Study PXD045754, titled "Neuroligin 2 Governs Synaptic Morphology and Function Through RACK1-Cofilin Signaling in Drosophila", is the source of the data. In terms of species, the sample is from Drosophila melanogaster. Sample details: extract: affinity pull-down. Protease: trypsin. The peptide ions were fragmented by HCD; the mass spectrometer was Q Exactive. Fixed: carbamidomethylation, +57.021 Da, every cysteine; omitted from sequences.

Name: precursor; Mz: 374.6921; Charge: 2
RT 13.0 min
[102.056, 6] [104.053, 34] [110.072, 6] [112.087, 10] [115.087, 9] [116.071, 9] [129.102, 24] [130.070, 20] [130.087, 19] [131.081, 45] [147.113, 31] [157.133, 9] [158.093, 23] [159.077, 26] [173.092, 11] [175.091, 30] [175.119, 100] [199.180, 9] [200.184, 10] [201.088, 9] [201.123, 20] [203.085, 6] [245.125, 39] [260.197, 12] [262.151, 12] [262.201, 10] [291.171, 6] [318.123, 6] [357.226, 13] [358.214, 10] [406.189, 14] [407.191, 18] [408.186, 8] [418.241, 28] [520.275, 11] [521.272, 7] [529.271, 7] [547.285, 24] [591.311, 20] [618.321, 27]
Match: SAAIACR
Match confidence: fair
Measured neutral mass: 747.370 Da
Explained peaks: 175.12 y1+ | 406.19 y3+ | 159.08 b2+ | 158.09 y1-NH3+ | 318.12 y2-NH3+ | 131.08 a2+ | 112.09 imm R-NH3